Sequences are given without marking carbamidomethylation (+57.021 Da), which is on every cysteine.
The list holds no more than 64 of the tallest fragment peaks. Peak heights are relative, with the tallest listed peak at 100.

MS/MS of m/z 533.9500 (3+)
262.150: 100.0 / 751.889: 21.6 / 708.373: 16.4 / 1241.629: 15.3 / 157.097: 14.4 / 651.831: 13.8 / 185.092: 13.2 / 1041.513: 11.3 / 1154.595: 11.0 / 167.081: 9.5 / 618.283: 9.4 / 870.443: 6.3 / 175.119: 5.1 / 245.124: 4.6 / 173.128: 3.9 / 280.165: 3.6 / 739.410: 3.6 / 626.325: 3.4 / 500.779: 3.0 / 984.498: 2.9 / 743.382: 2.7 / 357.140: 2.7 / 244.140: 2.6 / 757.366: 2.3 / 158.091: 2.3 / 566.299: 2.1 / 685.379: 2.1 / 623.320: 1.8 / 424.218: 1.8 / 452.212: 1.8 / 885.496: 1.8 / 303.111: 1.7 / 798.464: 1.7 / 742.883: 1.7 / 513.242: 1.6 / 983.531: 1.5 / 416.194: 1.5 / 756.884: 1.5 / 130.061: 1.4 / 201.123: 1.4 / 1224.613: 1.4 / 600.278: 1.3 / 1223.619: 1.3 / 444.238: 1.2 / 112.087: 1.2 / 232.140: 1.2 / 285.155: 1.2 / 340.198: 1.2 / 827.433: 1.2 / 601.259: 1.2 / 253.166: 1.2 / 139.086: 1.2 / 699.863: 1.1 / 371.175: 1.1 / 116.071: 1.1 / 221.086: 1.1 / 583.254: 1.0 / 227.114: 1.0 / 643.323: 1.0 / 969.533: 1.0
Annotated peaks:
| m/z | ion |
|---|---|
| 175.119 | y1 +R |
| 262.150 | y2 +S |
| 618.283 | y6 |
| 444.238 | y8++ +LR |
| 500.779 | y9++ +I |
| 566.299 | y10++ +M |
| 623.320 | y11++ +N |
| 651.831 | y12++ +G |
| 708.373 | y13++ +L |
| 751.889 | y14++ +S |
| 185.092 | b2 +PS |
| 600.278 | b6 |
| 158.091 | y1-NH3 |
| 244.140 | y2-H2O |
| 245.124 | y2-NH3 |
| 601.259 | y6-NH3 |
| 870.443 | y8-NH3 |
| 983.531 | y9-NH3 |
| 643.323 | y12-NH3++ |
| 699.863 | y13-NH3++ |
| 742.883 | y14-H2O++ |
| 743.382 | y14-NH3++ |
| 167.081 | b2-H2O |
| 280.165 | b3-H2O |
| 452.212 | b5-NH3 |
| 583.254 | b6-NH3 |
| 157.097 | a2 |
| 173.128 | int(SL-CO) |
| 201.123 | int(SL) |
| 285.155 | int(LGN) |
| 303.111 | int(GNM) |
| 357.140 | int(PGSD) |
| 416.194 | int(LGNM) |
| 112.087 | imm(R-NH3) |
Best candidate: PSLGNMILRPGSDSR (confidence 90%)
PTMs: none | Formula: C66H114N22O22S | Monoisotopic mass: 1598.8199 Da | Precursor mass error: +5.2 ppm | Intensity explained: 77% | Bonds covered: 10 of 14 | Protein: Signal-transducing adaptor protein 1 (STAP1, Q9ULZ2) | Organism: Homo sapiens | Precursor neutral mass: 1598.828 Da | Residues the ladder does not order: L8-R9, P10-D13

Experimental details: Organism: Homo sapiens. Spectra were acquired by HCD fragmentation.